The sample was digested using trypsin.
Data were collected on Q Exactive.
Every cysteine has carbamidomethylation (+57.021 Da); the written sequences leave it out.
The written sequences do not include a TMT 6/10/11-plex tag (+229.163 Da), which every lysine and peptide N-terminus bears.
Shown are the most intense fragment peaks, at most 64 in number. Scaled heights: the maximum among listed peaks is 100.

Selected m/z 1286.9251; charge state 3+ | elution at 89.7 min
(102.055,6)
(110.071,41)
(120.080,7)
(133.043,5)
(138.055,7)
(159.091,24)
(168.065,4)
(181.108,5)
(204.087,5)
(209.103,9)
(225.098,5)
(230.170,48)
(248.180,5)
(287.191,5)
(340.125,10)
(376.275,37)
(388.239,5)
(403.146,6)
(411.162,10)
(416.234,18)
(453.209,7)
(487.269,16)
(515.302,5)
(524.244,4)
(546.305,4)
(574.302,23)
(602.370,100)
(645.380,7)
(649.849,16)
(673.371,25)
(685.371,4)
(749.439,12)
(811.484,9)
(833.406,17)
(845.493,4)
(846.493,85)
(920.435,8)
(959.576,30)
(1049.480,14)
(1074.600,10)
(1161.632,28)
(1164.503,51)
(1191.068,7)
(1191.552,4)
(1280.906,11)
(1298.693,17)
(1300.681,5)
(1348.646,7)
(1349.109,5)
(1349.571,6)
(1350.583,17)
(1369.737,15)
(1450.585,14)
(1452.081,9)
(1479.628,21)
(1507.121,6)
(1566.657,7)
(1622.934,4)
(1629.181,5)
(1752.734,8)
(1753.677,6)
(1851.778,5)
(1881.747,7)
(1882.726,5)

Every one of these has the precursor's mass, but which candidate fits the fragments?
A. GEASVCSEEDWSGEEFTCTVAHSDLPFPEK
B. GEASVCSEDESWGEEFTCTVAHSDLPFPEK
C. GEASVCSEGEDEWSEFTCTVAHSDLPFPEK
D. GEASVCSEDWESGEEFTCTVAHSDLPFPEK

Answer: D
The b and y ion matches total 27 for A, 27 for B, 27 for C and 29 for D.

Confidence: 99%
Identified fragments: {"y(1)": 376.28, "y(3)": 602.37, "y(4)": 749.44, "y(5)": 846.49, "y(6)": 959.58, "y(7)": 1074.60, "y(8)": 1161.63, "y(9)": 1298.69, "y(9)(2+)": 649.85, "y(10)": 1369.74, "y(10)(2+)": 685.37, "b(1)": 287.19, "b(2)": 416.23, "b(3)": 487.27, "b(4)": 574.30, "b(5)": 673.37, "b(6)": 833.41, "b(7)": 920.44, "b(8)": 1049.48, "b(9)": 1164.50, "b(10)": 1350.58, "b(11)": 1479.63, "b(12)": 1566.66, "b(14)": 1752.73, "b(15)": 1881.75, "b(22)(2+)": 1349.57, "b(24)(2+)": 1450.59, "b(25)(2+)": 1507.12, "b(27)(2+)": 1629.18, "a(2)": 388.24, "a(4)": 546.31, "a(5)": 645.38, "p-H2O(3+)": 1280.91, "AH-CO internal": 181.11, "AH internal": 209.10, "HS internal": 225.10, "HSD internal": 340.13, "ESGE internal": 403.15, "AHSD internal": 411.16, "HSDL internal": 453.21, "E immonium": 102.06, "H immonium": 110.07, "F immonium": 120.08, "C(cam) immonium": 133.04, "W immonium": 159.09, "intact tag": 230.17}